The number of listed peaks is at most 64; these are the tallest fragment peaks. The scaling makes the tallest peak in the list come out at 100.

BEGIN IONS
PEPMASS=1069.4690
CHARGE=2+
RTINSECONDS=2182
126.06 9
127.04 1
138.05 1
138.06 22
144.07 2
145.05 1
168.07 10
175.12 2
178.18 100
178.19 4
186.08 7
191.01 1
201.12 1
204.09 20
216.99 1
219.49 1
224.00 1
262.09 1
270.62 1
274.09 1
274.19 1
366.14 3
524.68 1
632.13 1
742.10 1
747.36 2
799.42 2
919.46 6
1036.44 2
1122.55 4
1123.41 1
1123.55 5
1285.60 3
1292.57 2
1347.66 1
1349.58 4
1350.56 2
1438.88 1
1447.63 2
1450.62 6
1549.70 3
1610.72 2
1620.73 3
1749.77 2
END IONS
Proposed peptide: TC[Carbamidomethyl]QGAAVTGQQC[Carbamidomethyl]EGTGEEVR
Conf.: 90%
Mods: carbamidomethylation on C2 and carbamidomethylation on C12; Chemical formula: C82H136N28O35S2; Matched intensity: 10%; Protein: Adhesion G protein-coupled receptor B3 (Adgrb3, Q80ZF8); Residues: 481-500
Labelled peaks: [(1450.62, "y13"), (1349.58, "y12"), (1549.70, "y14"), (1620.73, "y15"), (747.36, "y7"), (1036.44, "y9"), (1292.57, "y11"), (175.12, "y1"), (262.09, "b2"), (274.19, "y2")]

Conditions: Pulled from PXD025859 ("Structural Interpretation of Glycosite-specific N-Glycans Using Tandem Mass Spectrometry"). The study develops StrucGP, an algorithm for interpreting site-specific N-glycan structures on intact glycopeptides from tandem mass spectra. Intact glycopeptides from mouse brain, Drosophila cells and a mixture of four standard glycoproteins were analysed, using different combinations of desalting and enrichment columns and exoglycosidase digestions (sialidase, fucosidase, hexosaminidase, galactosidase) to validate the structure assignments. Conditions of this sample: organism: Mus musculus; material: brain; treatment: fucosidase. Proteolysis: trypsin. Run on Orbitrap Fusion Lumos, fragmented with HCD.